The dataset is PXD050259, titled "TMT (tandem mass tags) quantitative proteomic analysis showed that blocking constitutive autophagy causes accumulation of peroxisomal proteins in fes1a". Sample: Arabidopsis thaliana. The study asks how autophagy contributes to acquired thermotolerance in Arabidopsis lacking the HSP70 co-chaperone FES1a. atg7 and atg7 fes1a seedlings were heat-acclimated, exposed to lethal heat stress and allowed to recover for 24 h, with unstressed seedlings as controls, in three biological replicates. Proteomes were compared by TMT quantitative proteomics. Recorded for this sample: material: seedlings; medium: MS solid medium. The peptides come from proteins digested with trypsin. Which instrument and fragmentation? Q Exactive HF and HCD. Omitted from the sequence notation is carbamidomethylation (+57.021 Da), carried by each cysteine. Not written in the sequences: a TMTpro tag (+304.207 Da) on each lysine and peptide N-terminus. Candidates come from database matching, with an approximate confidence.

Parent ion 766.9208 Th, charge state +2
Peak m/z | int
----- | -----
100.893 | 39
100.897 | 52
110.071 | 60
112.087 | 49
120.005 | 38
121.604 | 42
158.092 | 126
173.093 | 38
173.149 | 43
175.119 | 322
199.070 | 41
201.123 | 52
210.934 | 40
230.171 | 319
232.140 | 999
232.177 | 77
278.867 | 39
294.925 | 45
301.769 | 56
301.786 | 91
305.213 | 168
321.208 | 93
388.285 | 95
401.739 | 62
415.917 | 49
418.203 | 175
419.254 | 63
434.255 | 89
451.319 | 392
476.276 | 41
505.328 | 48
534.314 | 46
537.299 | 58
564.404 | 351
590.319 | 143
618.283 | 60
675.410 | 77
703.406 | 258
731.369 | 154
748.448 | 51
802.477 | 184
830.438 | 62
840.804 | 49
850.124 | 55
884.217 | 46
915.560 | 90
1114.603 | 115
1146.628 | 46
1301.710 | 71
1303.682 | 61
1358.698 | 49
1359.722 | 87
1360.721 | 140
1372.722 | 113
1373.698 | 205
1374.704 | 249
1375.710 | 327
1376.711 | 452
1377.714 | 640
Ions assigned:
112.087: imm. R-NH3
158.092: y1-NH3+
175.119: y1+
232.140: y2+
305.213: whole tag
418.203: y4+
419.254: b1+
476.276: b2+
590.319: b3+
618.283: y6+
675.410: a4+
703.406: b4+
731.369: y7+
802.477: b5+
830.438: y8+
915.560: b6+
1114.603: y11+
1301.710: b10+
1358.698: b11+
Possible sequences:
* NGNLVLAEADGR	very high, 99%
PTMs: only the fixed ones
Precursor error: -0.6 ppm
Bonds covered: 9 of 11
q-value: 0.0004
Order not fixed by the main ion series: A7-E8, A9-D10